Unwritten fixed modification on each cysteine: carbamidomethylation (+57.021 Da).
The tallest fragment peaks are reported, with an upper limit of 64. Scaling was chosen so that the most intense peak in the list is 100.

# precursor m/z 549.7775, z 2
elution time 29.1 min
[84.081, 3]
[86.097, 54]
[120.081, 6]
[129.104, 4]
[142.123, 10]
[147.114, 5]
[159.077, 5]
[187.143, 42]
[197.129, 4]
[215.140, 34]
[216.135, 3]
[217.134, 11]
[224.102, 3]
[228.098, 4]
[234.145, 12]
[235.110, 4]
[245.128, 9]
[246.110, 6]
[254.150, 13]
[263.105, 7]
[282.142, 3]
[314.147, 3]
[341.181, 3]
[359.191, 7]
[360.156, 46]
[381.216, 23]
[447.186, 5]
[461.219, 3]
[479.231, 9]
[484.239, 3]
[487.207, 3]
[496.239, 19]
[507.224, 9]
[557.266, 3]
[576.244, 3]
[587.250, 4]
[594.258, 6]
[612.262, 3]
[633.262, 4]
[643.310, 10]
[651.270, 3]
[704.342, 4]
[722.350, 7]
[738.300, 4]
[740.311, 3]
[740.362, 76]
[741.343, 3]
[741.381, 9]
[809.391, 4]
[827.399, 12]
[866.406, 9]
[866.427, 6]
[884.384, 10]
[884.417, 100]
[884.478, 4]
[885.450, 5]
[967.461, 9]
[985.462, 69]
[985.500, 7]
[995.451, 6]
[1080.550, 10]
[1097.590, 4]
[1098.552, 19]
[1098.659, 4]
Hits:
1. ITGSPFDFSK - very strong
Formula: C51H75N11O16 | Precursor error: +1.0 ppm | Bonds covered: 9 of 9 | Measured neutral mass: 1097.540 Da
Interpreted peaks:
84.08: imm K-17
86.10: imm L/I
120.08: imm F
147.11: y1
159.08: int TG
187.14: a2
197.13: b2-18
215.14: b2
216.14: y2-18
217.13: int PF-28
228.10: int TGS-18
234.15: y2
235.11: int FS
245.13: int PF
246.11: int TGS
254.15: b3-18
263.11: int FD
341.18: b4-18
359.19: b4
360.16: int PFD
381.22: y3
447.19: int SPFD
484.24: y9-18^2
496.24: y4
507.22: int PFDF
594.26: int PFDFS
643.31: y5
722.35: y6-18
740.36: y6
809.39: y7-18
827.40: y7
866.41: y8-18
884.42: y8
967.46: y9-18
985.46: y9
1098.55: precursor

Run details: The biological source of the sample is Schistosoma haematobium. First in-depth proteomic characterisation of Schistosoma haematobium extracts that interact with the host: adult excretory/secretory products, adult tegument, egg excretory/secretory products and soluble egg antigens. Adult ES, tegument and egg ES were fractionated by OFFGEL electrophoresis into 24 fractions per replicate, while soluble egg antigen samples were digested in solution; numbers of replicates differ between extracts. Recorded for this sample: run type: fraction series; strain: Egyptian strain; extract: OFFGEL fraction, trypsin digest; fraction: 10. The digesting enzyme was trypsin. MS instrument: TripleTOF 5600.